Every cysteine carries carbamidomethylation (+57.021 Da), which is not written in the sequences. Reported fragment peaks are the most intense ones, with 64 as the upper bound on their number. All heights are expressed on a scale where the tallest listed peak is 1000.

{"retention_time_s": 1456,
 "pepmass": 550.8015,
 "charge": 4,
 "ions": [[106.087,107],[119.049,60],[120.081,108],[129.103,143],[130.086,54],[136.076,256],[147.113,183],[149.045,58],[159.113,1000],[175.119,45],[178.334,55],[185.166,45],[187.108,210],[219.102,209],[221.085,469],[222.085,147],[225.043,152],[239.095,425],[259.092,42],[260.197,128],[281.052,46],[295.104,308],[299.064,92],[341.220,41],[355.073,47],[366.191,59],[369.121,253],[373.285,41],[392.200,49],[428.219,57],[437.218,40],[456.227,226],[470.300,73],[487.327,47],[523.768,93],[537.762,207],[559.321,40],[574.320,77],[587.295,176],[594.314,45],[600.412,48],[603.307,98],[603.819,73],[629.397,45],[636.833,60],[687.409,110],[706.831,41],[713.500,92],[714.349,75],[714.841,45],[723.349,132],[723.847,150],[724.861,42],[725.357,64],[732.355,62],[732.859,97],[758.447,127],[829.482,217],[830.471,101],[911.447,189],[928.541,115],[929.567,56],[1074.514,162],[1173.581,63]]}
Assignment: RHFEVNAGYVVVAALNELAK
Probability: 0.98
Not ruled out: -
Formula: C100H158N28O28
Calculated monoisotopic mass: 2199.1800 Da
Bonds covered: 10 of 19
Protein match: Pyruvate dehydrogenase E1 component (VC_2414, Q9KPF4)
Taxon: Vibrio cholerae
Neutral mass: 2199.177 Da
Fragment matches:
Imm-F: 120.08
y(1)-H2O: 129.10
y(1)-NH3: 130.09
Imm-Y: 136.08
y(1): 147.11
internal-VVAA: 341.22
b(6)²⁺: 392.20
b(8)²⁺: 456.23
b(9)²⁺: 537.76
y(5): 574.32
b(10)²⁺: 587.30
b(11)²⁺: 636.83
y(6): 687.41
y(7): 758.45
y(8): 829.48
b(8): 911.45
y(9): 928.54
b(9): 1074.51
b(10): 1173.58

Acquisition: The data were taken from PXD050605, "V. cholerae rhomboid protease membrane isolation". Source species: Vibrio cholerae O1 biovar El Tor str. N16961. Conditions of this sample: strain: N16961; material: membrane fraction; fraction: gel band 10. The proteins were cleaved with trypsin. The experiment used Orbitrap Fusion Lumos as its mass spectrometer.